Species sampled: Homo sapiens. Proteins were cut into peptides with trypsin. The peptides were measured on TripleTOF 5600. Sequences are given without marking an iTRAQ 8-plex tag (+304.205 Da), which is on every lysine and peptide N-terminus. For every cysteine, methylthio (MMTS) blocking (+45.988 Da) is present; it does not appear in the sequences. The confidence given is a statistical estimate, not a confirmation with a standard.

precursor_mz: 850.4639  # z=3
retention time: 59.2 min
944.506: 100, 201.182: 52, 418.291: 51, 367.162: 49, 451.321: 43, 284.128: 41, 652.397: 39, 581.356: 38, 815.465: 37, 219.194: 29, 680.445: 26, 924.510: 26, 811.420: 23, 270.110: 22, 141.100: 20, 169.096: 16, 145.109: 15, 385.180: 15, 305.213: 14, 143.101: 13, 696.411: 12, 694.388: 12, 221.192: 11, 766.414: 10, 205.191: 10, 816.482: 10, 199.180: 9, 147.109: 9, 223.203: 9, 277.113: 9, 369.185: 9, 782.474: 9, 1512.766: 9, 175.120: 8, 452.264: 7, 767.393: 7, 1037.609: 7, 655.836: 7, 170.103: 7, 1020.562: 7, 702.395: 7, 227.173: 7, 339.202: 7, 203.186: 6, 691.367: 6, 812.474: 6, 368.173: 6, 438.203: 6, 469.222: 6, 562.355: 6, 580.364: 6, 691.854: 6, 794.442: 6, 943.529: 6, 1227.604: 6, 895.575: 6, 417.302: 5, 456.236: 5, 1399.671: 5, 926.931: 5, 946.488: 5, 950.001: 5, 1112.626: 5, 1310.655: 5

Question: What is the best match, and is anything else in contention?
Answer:
- LYAYEPADTALLLDNMK (prob. 0.99)

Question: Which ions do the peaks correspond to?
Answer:
451.321 → y1 +K
696.411 → y3 +NM
811.420 → y4 +D
924.510 → y5 +L
1037.609 → y6 +L
418.291 → b1 +L
581.356 → b2 +Y
652.397 → b3 +A
815.465 → b4 +Y
944.506 → b5 +E
1227.604 → b8 +PAD
1512.766 → b11 +TAL
1020.562 → y6-NH3
794.442 → y12-H2O²⁺
1310.655 → b9-H2O
169.096 → internal PA
199.180 → internal LL-CO
227.173 → internal LL
305.213 → whole tag

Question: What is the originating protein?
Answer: Anterior gradient protein 2 homolog (AGR2, O95994), residues 149 to 165.

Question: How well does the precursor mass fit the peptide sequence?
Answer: The error is -0.4 ppm, given a calculated m/z of 850.4642.